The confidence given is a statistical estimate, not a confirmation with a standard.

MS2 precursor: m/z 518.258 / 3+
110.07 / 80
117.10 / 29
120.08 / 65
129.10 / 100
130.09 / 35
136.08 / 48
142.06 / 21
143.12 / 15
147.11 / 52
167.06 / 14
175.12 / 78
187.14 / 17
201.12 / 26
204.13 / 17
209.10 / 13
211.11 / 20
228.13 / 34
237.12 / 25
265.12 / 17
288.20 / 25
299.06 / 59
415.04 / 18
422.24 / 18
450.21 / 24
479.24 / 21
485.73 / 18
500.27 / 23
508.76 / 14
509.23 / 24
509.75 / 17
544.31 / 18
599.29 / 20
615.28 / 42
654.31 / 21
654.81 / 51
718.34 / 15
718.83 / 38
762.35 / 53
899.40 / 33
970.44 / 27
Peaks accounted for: 175.12 -> y1 | 615.28 -> y6 | 762.35 -> y7 | 899.40 -> y8 | 450.21 -> y8(2+) | 970.44 -> y9 | 485.73 -> y9(2+) | 599.29 -> y11(2+) | 228.13 -> b2 | 654.31 -> y12-H2O(2+) | 654.81 -> y12-NH3(2+) | 718.34 -> y13-H2O(2+) | 718.83 -> y13-NH3(2+) | 211.11 -> b2-NH3 | 209.10 -> int. AH | 110.07 -> imm(H) | 120.08 -> imm(F)
Call: VQQNIAHFGGNPDR [0.99]
Chemical formula: C66H101N23O21
Calculated mass: 1551.7542 Da
Cleavages seen: 7 of 13
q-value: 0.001
Cleavage: one end was not made by the enzyme

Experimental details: The sample was taken from Mus musculus. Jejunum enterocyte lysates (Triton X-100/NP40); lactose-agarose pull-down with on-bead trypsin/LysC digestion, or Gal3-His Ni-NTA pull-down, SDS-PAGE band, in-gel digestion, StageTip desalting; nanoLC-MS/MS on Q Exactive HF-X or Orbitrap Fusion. Experimental condition: strain: C57BL/6; material: jejunum enterocytes. The digesting enzyme was trypsin. Fragmentation by HCD.